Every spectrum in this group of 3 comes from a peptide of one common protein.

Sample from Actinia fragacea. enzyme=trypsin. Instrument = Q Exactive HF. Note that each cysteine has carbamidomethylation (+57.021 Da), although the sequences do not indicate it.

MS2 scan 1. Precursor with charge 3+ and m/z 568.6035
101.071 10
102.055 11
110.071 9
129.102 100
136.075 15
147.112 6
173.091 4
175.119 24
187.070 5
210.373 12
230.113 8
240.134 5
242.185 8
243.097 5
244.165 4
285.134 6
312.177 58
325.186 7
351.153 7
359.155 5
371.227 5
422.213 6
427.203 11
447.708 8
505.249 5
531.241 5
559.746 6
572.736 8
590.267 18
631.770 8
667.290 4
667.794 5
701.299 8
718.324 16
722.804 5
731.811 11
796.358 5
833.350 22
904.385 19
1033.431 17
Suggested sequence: LKEATQEADQYDHR
ID confidence: confident
Next best: none found
Fragment assignments:
101.071 10 imm(Q)
102.055 11 imm(E)
110.071 9 imm(H)
129.102 100 n/a
136.075 15 imm(Y)
147.112 6 n/a
173.091 4 AT internal
175.119 24 y1
187.070 5 AD internal
210.373 12 n/a
230.113 8 TQ internal
240.134 5 n/a
242.185 8 b2
243.097 5 n/a
244.165 4 n/a
285.134 6 n/a
312.177 58 y2
325.186 7 n/a
351.153 7 y5-NH3²⁺
359.155 5 TQE internal
371.227 5 b3
422.213 6 n/a
427.203 11 y3
447.708 8 n/a
505.249 5 n/a
531.241 5 n/a
559.746 6 n/a
572.736 8 y9-NH3²⁺
590.267 18 y4
631.770 8 y10²⁺
667.290 4 y11²⁺
667.794 5 y11²⁺ M+1
701.299 8 y5-NH3
718.324 16 y5
722.804 5 y12-H2O²⁺
731.811 11 y12²⁺
796.358 5 n/a
833.350 22 y6
904.385 19 y7
1033.431 17 y8

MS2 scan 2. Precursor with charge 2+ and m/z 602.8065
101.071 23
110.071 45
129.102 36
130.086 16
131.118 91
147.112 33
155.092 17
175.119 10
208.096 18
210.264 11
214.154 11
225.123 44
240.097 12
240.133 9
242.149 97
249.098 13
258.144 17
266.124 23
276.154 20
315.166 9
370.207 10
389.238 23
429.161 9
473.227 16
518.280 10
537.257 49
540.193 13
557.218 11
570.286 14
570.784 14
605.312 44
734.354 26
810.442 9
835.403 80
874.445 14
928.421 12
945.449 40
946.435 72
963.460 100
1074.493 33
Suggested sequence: LQQTESELEK
ID confidence: confident
Next best: none found
Fragment assignments:
101.071 23 imm(Q)
110.071 45 n/a
129.102 36 y1-H2O
130.086 16 y1-NH3
131.118 91 n/a
147.112 33 y1
155.092 17 n/a
175.119 10 n/a
208.096 18 n/a
210.264 11 n/a
214.154 11 a2
225.123 44 b2-NH3
240.097 12 n/a
240.133 9 n/a
242.149 97 b2
249.098 13 n/a
258.144 17 y2-H2O
266.124 23 n/a
276.154 20 y2
315.166 9 n/a
370.207 10 b3
389.238 23 y3
429.161 9 n/a
473.227 16 y8-H2O²⁺
518.280 10 y4
537.257 49 y9-H2O²⁺
540.193 13 n/a
557.218 11 n/a
570.286 14 n/a
570.784 14 n/a
605.312 44 y5
734.354 26 y6
810.442 9 n/a
835.403 80 y7
874.445 14 n/a
928.421 12 n/a
945.449 40 y8-H2O
946.435 72 y8-NH3
963.460 100 y8
1074.493 33 y9-NH3

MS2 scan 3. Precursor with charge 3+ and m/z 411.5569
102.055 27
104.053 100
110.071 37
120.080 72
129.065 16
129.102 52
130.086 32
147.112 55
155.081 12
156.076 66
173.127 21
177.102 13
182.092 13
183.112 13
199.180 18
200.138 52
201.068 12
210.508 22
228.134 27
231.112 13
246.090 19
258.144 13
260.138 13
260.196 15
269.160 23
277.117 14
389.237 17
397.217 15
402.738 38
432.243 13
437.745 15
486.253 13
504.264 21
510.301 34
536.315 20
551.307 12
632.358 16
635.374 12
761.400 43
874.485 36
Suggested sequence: MNLIEKDLEK
ID confidence: confident
Next best: none found
Fragment assignments:
102.055 27 imm(E)
104.053 100 imm(M)
110.071 37 n/a
120.080 72 n/a
129.065 16 n/a
129.102 52 y1-H2O
130.086 32 y1-NH3
147.112 55 y1
155.081 12 n/a
156.076 66 n/a
173.127 21 n/a
177.102 13 n/a
182.092 13 n/a
183.112 13 n/a
199.180 18 n/a
200.138 52 n/a
201.068 12 n/a
210.508 22 n/a
228.134 27 n/a
231.112 13 n/a
246.090 19 b2
258.144 13 y2-H2O
260.138 13 n/a
260.196 15 n/a
269.160 23 n/a
277.117 14 n/a
389.237 17 y3
397.217 15 n/a
402.738 38 n/a
432.243 13 n/a
437.745 15 y7²⁺
486.253 13 y4-H2O
504.264 21 y4
510.301 34 n/a
536.315 20 n/a
551.307 12 y9²⁺
632.358 16 y5
635.374 12 n/a
761.400 43 y6
874.485 36 y7

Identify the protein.
Tropomyosin-2-like (LOC116295717, A0A6P8I3W1, Actinia tenebrosa).

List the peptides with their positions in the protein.
MNLIEKDLEK (58-67), LKEATQEADQYDHR (114-127), LQQTESELEK (135-144).

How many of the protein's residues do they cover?
Together they cover 34 out of 252 residues (13%).